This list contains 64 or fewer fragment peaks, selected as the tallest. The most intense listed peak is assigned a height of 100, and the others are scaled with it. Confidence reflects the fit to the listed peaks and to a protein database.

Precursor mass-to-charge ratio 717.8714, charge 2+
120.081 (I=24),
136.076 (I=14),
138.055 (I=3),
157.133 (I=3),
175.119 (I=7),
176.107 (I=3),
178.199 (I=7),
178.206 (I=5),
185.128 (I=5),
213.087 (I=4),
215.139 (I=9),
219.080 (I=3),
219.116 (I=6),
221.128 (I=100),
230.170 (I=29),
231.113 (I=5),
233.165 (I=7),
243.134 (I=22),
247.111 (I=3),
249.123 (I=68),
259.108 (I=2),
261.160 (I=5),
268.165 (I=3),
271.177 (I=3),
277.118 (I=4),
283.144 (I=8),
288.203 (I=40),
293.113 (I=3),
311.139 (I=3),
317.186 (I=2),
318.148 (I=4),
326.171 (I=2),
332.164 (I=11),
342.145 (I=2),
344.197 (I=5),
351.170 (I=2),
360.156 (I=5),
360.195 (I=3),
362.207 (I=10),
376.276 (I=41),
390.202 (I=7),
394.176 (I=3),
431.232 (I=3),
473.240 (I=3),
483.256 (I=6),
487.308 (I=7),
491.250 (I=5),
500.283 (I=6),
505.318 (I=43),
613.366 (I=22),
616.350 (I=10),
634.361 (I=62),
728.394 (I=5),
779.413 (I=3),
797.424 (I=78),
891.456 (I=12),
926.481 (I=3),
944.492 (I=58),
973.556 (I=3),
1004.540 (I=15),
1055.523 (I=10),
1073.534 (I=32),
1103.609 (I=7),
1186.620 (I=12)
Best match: TFLEFYEEK(tmt) (0.99)
Calculated mass: 1433.7281 Da; Intensity explained: 77%; Precursor neutral mass: 1433.728 Da
Annotation:
m/z 376.276: y1 +K(tmt)
m/z 505.318: y2 +E
m/z 634.361: y3 +E
m/z 797.424: y4 +Y
m/z 944.492: y5 +F
m/z 1073.534: y6 +E
m/z 1186.620: y7 +L
m/z 249.123: b2 +TF
m/z 362.207: b3 +L
m/z 491.250: b4 +E
m/z 487.308: y2-H2O
m/z 616.350: y3-H2O
m/z 779.413: y4-H2O
m/z 926.481: y5-H2O
m/z 1055.523: y6-H2O
m/z 231.113: b2-H2O
m/z 344.197: b3-H2O
m/z 473.240: b4-H2O
m/z 221.128: a2
m/z 215.139: LE-CO internal
m/z 233.165: FL-CO internal
m/z 243.134: LE internal
m/z 259.108: EF-H2O internal
m/z 261.160: FL internal
m/z 277.118: EF internal
m/z 283.144: FY-CO internal
m/z 293.113: YE internal
m/z 311.139: FY internal
m/z 390.202: FLE internal
m/z 120.081: immonium F
m/z 136.076: immonium Y
m/z 230.170: whole tag

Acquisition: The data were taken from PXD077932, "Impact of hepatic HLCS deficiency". Source organism: Mus musculus. Experimental condition: run type: fraction series; material: liver; genotype: Hlcs floxed; time: 24 h fasted; tmt mix: eGFP-injected control and iCre-injected Hlcs liver knockout; fraction: 17. Digestion enzyme: trypsin. The spectra come from Orbitrap Fusion Lumos, and fragmentation was by HCD.